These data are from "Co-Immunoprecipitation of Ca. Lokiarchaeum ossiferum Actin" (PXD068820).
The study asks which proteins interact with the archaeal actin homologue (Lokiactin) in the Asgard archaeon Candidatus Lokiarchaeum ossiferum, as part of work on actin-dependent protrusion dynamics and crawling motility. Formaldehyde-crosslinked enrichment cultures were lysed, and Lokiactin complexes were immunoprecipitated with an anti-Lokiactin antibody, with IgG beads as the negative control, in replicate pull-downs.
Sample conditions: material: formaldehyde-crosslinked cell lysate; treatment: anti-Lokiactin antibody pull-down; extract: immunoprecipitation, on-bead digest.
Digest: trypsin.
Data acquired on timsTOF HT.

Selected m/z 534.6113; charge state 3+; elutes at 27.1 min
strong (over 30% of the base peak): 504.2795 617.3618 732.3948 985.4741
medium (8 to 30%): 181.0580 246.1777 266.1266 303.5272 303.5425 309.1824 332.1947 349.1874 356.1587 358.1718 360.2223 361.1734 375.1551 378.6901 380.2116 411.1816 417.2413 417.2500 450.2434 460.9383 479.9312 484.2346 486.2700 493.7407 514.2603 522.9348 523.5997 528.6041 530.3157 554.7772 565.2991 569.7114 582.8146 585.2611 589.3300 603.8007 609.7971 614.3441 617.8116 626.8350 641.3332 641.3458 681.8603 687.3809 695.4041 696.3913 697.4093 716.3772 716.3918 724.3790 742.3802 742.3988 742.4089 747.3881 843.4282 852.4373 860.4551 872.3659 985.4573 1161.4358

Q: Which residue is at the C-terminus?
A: It is lysine (K).

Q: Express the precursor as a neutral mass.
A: (m/z − 1.00728) × 3 = 1600.812 Da.

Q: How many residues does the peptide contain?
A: Residues: 14.

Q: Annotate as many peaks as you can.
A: 246.18: y2 +VK, 360.22: y3 +N, 417.24: y4 +G, 504.28: y5 +S, 617.36: y6 +I, 309.18: y6^2+, 732.39: y7 +D, 860.46: y8 +Q, 641.35: b5, 742.38: b6 +T, 985.47: b8 +QD, 486.27: y5-H2O, 843.43: y8-NH3, 617.81: y11-H2O^2+, 724.38: b6-H2O, 852.44: b7-H2O, 484.23: b8-H2O^2+, 528.60: p-H2O^3+, 266.13: HQ internal, 358.17: SGNV internal

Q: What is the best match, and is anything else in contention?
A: LVHQYTQDISGNVK [0.99]

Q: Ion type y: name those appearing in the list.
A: y2, y3, y4, y5, y6, y7 and y8.

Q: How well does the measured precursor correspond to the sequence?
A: The calculated value is m/z 534.6142, and the resulting error is -5.5 ppm.